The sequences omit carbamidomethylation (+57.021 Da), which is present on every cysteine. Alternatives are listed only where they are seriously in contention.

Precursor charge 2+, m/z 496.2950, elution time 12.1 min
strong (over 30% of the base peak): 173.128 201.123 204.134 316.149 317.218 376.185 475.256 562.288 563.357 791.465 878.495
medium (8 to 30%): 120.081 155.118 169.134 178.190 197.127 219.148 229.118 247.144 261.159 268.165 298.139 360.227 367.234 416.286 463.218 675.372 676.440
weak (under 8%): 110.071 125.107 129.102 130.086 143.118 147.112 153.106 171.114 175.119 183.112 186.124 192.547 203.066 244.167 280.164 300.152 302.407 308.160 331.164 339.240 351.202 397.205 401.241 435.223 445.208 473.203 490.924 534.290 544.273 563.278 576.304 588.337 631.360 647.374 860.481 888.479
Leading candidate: LSDIFVIGK
Conf.: 99%
Modifications: none
Explained intensity: 77%
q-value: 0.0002
Observed mass: 990.575 Da
Residues the ladder does not order: none
Fragment assignments:
147.112: y1
204.134: y2
317.218: y3
416.286: y4
563.357: y5
676.440: y6
791.465: y7
878.495: y8
201.123: b2
316.149: b3
576.304: b5
675.372: b6
129.102: y1-H2O
130.086: y1-NH3
186.124: y2-H2O
860.481: y8-H2O
183.112: b2-H2O
298.139: b3-H2O
173.128: a2
647.374: a6
143.118: int. IG-CO
171.114: int. IG
203.066: int. SD
219.148: int. FV-CO
229.118: int. DI
247.144: int. FV
261.159: int. IF
360.227: int. IFV
376.185: int. DIF
463.218: int. SDIF
475.256: int. DIFV
120.081: immonium F

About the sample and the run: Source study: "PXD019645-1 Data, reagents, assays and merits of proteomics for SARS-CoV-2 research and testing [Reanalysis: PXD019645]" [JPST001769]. Peptides were generated by digestion with trypsin. The instrument was Orbitrap Fusion Lumos.